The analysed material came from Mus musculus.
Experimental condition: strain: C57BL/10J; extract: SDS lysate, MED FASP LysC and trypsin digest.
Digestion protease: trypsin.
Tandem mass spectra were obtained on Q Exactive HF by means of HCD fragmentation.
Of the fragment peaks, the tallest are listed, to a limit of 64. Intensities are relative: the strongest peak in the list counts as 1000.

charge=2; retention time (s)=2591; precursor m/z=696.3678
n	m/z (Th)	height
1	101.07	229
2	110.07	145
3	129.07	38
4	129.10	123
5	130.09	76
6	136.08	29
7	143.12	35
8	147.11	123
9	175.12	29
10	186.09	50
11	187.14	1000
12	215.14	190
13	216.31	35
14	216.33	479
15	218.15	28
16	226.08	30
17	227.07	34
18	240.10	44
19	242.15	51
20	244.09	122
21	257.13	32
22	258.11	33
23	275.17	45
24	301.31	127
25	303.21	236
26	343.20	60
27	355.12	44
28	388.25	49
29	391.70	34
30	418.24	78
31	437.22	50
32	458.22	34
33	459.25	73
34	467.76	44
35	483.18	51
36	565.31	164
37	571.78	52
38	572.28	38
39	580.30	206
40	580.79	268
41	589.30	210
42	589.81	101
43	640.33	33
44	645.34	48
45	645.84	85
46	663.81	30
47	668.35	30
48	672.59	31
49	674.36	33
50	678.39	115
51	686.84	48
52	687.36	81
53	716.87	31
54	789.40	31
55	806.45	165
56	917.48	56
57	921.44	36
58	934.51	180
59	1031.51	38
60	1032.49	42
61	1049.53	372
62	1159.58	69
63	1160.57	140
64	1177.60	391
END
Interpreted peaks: 101.07 imm(Q), 129.10 y1-H2O, 130.09 y1-NH3, 147.11 y1, 187.14 a2, 215.14 b2, 242.15 IQ internal, 244.09 QD internal, 257.13 QQ internal, 303.21 y2, 343.20 b3, 418.24 y3, 458.22 b4, 459.25 y7-NH3(2+), 467.76 y7(2+), 565.31 y4, 580.30 y9-H2O(2+), 580.79 y9-NH3(2+), 589.30 y9(2+), 645.84 y10(2+), 678.39 y5, 687.36 precursor-H2O(2+), 806.45 y6, 917.48 y7-NH3, 934.51 y7, 1049.53 y8, 1159.58 y9-H2O, 1160.57 y9-NH3, 1177.60 y9
Top hit: TIQDQQLFDRK, 0.99
Elemental formula: C60H98N18O20; Explained intensity: 71%; Source protein: Actin-binding protein WASF1 (Wasf1, Q8R5H6); Residues: 105-115; Precursor neutral mass: 1390.721 Da; Termini: one end was not made by the enzyme